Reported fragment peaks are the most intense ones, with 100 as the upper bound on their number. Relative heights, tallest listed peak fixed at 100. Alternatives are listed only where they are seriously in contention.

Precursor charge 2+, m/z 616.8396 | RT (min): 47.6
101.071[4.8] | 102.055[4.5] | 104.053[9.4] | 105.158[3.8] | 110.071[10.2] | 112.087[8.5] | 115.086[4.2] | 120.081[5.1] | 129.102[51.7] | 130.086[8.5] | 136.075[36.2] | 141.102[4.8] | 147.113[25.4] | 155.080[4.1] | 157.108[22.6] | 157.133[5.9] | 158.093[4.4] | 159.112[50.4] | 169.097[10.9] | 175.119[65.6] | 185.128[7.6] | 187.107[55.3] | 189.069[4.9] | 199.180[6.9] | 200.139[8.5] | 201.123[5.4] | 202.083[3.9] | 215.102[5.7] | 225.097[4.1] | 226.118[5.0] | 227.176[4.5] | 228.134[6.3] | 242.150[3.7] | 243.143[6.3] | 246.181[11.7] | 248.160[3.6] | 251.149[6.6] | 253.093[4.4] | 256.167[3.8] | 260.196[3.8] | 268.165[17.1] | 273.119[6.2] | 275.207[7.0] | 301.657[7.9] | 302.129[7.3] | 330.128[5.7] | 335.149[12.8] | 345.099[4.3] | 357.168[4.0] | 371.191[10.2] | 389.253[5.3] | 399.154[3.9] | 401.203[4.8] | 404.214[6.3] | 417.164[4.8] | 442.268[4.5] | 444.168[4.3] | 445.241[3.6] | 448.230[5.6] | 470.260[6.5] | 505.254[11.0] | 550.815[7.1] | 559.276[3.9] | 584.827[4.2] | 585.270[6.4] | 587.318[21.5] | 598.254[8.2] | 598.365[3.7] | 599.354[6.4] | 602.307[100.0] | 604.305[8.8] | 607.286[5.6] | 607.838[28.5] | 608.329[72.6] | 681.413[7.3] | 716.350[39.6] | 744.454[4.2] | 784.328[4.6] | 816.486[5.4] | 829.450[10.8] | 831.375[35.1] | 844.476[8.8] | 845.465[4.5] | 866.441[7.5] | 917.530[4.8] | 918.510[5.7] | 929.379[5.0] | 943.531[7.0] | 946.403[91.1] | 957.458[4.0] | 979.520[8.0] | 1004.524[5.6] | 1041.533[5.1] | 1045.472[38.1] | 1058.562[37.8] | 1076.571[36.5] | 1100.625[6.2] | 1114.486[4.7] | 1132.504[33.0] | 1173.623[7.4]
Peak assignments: 175.119 y1 | 866.441 y7 | 979.520 y8 | 1076.571 y9 | 681.413 b6 | 844.476 b7 | 943.531 b8 | 1058.562 b9 | 157.108 y1-H2O | 158.093 y1-NH3 | 273.119 y2-NH3 | 1041.533 b9-NH3 | 607.838 precursor-H2O^2 | 608.329 precursor-NH3^2 | 112.087 imm R-NH3 | 136.075 imm Y
Proposed sequence: RPISINYVDR (prob. 0.99)
Molecular formula: C54H89N17O16
Monoisotopic mass: 1231.6673 Da
Backbone bonds with an ion: 7 of 9
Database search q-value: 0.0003
Neutral mass: 1231.665 Da
Residues the ladder does not order: S4-N6
Likely co-fragmented peptide: VSVDDNPGLC[Carbamidomethyl]R, charge 2, m/z 616.29; its peaks: 187.107 b2 | 335.149 y2 | 401.203 b4 | 448.230 y3 | 505.254 y4 | 602.307 y5 | 716.350 y6 | 831.375 y7 | 946.403 y8 | 1045.472 y9 | 1132.504 y10

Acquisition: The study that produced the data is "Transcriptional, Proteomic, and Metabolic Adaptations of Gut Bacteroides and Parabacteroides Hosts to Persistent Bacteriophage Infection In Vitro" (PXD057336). For digestion, trypsin was used. Measured on Orbitrap Exploris 480 (HCD).